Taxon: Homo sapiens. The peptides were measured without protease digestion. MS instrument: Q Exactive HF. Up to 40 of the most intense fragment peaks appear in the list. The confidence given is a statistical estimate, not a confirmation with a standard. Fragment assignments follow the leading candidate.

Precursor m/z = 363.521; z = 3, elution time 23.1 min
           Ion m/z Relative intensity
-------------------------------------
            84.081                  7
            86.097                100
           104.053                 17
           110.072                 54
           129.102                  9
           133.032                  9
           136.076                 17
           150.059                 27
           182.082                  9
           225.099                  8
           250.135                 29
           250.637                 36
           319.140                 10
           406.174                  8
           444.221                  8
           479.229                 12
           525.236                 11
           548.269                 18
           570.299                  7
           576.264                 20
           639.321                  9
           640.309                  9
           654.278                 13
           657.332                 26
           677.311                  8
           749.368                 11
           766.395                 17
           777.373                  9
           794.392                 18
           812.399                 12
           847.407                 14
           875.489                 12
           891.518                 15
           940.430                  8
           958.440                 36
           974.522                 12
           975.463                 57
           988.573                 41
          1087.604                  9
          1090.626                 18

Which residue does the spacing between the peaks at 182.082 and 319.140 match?
The spacing comes out at 137.058. That corresponds to histidine (H), residue mass 137.059.

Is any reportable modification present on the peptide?
No, none.

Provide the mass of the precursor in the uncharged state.
Subtract 1.00728 from the m/z and multiply the result by 3: 1087.541 Da.

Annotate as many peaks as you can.
- 182.082: y1
- 319.140: y2
- 406.174: y3
- 847.407: y7
- 975.463: y8
- 958.440: y8-NH3
- 479.229: y8-H2O++
- 225.099: SH internal
- 86.097: imm. L/I
- 110.072: imm. H
- 136.076: imm. Y

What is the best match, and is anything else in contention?
LQREGVSHY (confidence 0.99)